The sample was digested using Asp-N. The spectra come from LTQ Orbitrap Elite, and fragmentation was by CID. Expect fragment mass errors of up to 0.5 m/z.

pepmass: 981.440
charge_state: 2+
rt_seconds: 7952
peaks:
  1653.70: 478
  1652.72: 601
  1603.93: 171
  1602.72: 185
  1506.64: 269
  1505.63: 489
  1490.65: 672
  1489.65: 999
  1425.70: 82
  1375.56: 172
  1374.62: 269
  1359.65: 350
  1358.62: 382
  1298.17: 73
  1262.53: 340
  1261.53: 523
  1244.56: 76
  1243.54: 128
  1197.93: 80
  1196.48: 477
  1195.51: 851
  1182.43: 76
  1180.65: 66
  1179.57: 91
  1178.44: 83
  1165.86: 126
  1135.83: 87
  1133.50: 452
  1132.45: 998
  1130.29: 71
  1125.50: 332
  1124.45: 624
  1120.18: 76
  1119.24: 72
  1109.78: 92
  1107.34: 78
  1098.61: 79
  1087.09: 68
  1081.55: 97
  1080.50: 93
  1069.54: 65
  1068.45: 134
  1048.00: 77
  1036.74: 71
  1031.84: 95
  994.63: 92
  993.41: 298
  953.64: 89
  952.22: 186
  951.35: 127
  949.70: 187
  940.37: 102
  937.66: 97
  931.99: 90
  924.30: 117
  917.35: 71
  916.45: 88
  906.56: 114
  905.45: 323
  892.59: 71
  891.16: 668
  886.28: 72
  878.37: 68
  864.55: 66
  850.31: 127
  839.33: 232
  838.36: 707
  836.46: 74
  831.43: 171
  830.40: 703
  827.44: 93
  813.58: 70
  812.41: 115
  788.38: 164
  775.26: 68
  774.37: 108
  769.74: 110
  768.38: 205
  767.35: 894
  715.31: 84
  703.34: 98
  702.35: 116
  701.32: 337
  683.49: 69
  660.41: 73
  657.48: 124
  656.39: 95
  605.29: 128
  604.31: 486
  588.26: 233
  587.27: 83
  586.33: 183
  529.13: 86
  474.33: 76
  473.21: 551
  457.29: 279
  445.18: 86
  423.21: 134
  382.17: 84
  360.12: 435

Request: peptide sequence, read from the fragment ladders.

With a charge of 2+, the precursor at m/z 981.440 amounts to 1960.865 Da as a neutral molecule.

Here is the y series, read from the C-terminus and starting from water plus a proton (19.018):
y 457.29: +438.27 = a stretch that the mass alone does not identify
y 604.31: +147.02 = maybe F, or M(+15.99)
y 767.35: +163.04 = Y
y 838.36: +71.01 = A
y 1132.45: +294.09 = a gap that could be F + F, or F + M(+15.99), or M + Y, or M(+15.99) + M(+15.99)
y 1261.53: +129.08 = E
y 1374.62: +113.09 = L/I
y 1489.65: +115.03 = D
y 1602.72: +113.07 = L/I
Step from the last y ion to MH+: 359.15 = a stretch that the mass alone does not identify

In the b series, reading runs from the N-terminus and begins at a proton (1.007):
b 360.12: +359.11 = a stretch that the mass alone does not identify
b 473.21: +113.09 = L/I
b 588.26: +115.05 = D
b 701.32: +113.06 = L/I
b 830.40: +129.08 = E
b 993.41: +163.01 = Y
b 1124.45: +131.04 = M
b 1195.51: +71.06 = A
b 1358.62: +163.11 = Y
b 1505.63: +147.01 = maybe F, or M(+15.99)
b 1652.72: +147.09 = F
How far from the last b ion to MH+ minus water? 291.14 = a gap that could be C(+57.02) + M, or K/Q + Y

That gives [gap 359.11]LDLEYMAY[gap 147.01]F[gap 291.14]; these steps do not settle the rest. Mass does not tell L from I, so L stands for either.

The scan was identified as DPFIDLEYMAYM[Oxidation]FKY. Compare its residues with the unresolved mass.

DPF accounts for the 359.11 gap (calc. 359.148).
M[Oxidation] accounts for the 147.01 gap (calc. 147.035).
KY accounts for the 291.14 gap (calc. 291.158).
The whole peptide comes to 1960.863 Da, against 1960.865 measured.

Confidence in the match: almost certain
Fragment matches:
| m/z | ion |
|---|---|
| 360.12 | b3+ |
| 445.18 | a4+ |
| 457.29 | y3+ |
| 473.21 | b4+ |
| 474.33 | b4+ 13C |
| 586.33 | y4-H2O+ |
| 588.26 | b5+ |
| 604.31 | y4+ |
| 605.29 | y4+ 13C |
| 701.32 | b6+ |
| 702.35 | b6+ 13C |
| 767.35 | y5+ |
| 768.38 | y5+ 13C |
| 812.41 | b7-H2O+ |
| 813.58 | b7-H2O+ 13C |
| 830.40 | b7+ |
| 831.43 | b7+ 13C |
| 838.36 | y6+ |
| 839.33 | y6+ 13C |
| 891.16 | b14++ |
| 993.41 | b8+ |
| 1124.45 | b9+ |
| 1125.50 | b9+ 13C |
| 1132.45 | y8+ |
| 1133.50 | y8+ 13C |
| 1195.51 | b10+ |
| 1196.48 | b10+ 13C |
| 1243.54 | y9-H2O+ |
| 1261.53 | y9+ |
| 1262.53 | y9+ 13C |
| 1358.62 | b11+ |
| 1359.65 | b11+ 13C |
| 1374.62 | y10+ |
| 1375.56 | y10+ 13C |
| 1489.65 | y11+ |
| 1490.65 | y11+ 13C |
| 1505.63 | b12+ |
| 1506.64 | b12+ 13C |
| 1602.72 | y12+ |
| 1652.72 | b13+ |
| 1653.70 | b13+ 13C |